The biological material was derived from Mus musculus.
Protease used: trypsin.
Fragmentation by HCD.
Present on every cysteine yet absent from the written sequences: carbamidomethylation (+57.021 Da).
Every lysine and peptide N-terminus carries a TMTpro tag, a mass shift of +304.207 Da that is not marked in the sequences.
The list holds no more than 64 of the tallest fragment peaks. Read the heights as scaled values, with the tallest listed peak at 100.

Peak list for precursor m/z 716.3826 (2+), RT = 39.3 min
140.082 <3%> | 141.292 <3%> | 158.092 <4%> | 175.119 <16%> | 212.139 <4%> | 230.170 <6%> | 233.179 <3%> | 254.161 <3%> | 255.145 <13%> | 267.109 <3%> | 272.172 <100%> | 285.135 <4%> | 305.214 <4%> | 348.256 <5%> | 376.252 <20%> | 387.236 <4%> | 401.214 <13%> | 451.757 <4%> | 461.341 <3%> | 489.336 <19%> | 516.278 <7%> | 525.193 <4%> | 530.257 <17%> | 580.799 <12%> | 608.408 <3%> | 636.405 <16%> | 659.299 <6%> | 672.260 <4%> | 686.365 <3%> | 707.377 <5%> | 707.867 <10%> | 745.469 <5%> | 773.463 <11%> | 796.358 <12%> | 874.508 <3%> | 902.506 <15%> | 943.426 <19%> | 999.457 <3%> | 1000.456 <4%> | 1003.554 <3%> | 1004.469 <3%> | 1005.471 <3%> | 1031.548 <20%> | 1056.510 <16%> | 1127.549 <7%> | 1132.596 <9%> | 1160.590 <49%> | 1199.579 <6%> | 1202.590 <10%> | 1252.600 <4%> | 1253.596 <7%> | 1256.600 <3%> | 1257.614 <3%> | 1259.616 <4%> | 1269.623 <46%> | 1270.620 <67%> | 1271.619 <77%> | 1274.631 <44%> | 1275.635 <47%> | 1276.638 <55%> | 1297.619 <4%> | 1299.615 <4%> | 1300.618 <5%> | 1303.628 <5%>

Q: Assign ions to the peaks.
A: 175.12: y1, 272.17: y2, 401.21: y3, 530.26: y4, 659.30: y5, 796.36: y6, 943.43: y7, 1056.51: y8, 376.25: b1, 489.34: b2, 636.41: b3, 773.46: b4, 387.24: b4(2+), 902.51: b5, 451.76: b5(2+), 1031.55: b6, 516.28: b6(2+), 1160.59: b7, 580.80: b7(2+), 158.09: y1-NH3, 254.16: y2-H2O, 255.15: y2-NH3, 348.26: a1, 461.34: a2, 608.41: a3, 745.47: a4, 874.51: a5, 1003.55: a6, 1132.60: a7, 707.38: parent-H2O(2+), 707.87: parent-NH3(2+), 267.11: internal-HE, 285.14: internal-FH, 525.19: internal-HEEE, 305.21: tag ion

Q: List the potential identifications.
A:
#1 AIFHEEEPR: 0.99

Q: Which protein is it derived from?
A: AP-3 complex subunit delta-1 (Ap3d1, O54774), residues 643 to 651.

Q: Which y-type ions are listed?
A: y1, y2, y3, y4, y5, y6, y7 and y8.

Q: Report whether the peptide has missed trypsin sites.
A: It has none.

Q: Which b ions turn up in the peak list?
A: b1, b2, b3, b4, b5, b6 and b7.